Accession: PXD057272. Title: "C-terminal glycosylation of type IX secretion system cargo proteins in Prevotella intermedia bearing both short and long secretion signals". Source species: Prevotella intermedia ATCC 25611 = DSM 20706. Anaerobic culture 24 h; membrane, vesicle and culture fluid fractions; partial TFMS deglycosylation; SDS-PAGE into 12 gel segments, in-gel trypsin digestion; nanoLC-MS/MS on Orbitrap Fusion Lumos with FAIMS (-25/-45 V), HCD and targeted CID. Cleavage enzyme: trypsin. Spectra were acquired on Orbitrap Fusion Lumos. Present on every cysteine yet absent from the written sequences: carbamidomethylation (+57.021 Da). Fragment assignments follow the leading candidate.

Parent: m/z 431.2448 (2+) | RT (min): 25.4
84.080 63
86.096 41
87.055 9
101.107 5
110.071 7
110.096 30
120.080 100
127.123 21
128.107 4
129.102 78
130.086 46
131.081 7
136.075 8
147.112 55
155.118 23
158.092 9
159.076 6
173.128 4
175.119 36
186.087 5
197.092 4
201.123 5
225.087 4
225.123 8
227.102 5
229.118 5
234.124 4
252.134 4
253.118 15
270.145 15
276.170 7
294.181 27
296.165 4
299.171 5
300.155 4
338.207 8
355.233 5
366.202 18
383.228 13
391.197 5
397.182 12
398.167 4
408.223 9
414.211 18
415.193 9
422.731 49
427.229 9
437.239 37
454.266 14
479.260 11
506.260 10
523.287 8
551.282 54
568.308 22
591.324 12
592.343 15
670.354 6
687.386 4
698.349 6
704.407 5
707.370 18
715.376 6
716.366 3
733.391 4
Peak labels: {"y1": 147.112, "y2": 294.181, "y3": 408.223, "y4": 479.260, "y5": 592.343, "y6": 707.370, "b1": 155.118, "b2": 270.145, "b3": 383.228, "b4": 454.266, "b5": 568.308, "b6": 715.376, "y1-H2O": 129.102, "y1-NH3": 130.086, "y2-H2O": 276.170, "y3-NH3": 391.197, "b2-H2O": 252.134, "b2-NH3": 253.118, "b3-NH3": 366.202, "b4-NH3": 437.239, "b5-NH3": 551.282, "b6-NH3": 698.349, "a1": 127.123, "a3": 355.233, "a6": 687.386, "parent-NH3 2+": 422.731, "int(AN-CO)": 158.092, "int(AN)": 186.087, "int(DI-CO)": 201.123, "int(DI)": 229.118, "int(IAN)": 299.171, "int(DIA)": 300.155, "imm. K-NH3": 84.080, "imm. L/I": 86.096, "imm. N": 87.055, "imm. K": 101.107, "imm. F": 120.080}
Matches:
  (+26.02)-KDIANFK (probable)
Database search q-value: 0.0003; From protein: Large ribosomal subunit protein uL5 (rplE, A0A0H5B2S4); Taxon: Prevotella intermedia; Neutral mass: 860.475 Da; Residues whose order the peaks leave open: none